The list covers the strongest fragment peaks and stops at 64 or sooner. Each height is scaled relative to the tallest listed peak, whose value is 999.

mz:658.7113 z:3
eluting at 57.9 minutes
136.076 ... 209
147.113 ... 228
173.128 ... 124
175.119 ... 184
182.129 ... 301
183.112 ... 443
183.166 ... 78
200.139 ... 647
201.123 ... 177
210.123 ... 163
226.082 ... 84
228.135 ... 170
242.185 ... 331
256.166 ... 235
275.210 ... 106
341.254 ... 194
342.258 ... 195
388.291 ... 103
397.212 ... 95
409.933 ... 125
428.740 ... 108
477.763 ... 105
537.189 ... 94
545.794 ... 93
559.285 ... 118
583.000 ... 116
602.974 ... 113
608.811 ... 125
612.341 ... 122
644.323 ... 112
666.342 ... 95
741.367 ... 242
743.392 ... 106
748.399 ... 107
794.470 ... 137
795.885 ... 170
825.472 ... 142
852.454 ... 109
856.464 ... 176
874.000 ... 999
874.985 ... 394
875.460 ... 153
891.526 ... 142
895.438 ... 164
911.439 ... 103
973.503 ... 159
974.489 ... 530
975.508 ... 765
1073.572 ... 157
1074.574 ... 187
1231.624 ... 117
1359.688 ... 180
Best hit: QVPFNEVRLPPPPDIKK
Posterior probability: 90%
Modifications: none
Marked peaks: y1 at 147.113 | a2 at 200.139 | b2-18 at 210.123 | b2 at 228.135 | y2 at 275.210 | y3 at 388.291 | y15^3 at 583.000 | y7 at 794.470 | y14^2 at 825.472 | y15^2 at 874.000 | y8 at 891.526

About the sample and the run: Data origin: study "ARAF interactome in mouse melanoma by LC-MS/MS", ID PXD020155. The sample is from Mus musculus. Protease used: trypsin. The instrument was Q Exactive HF-X, and the fragmentation method was HCD.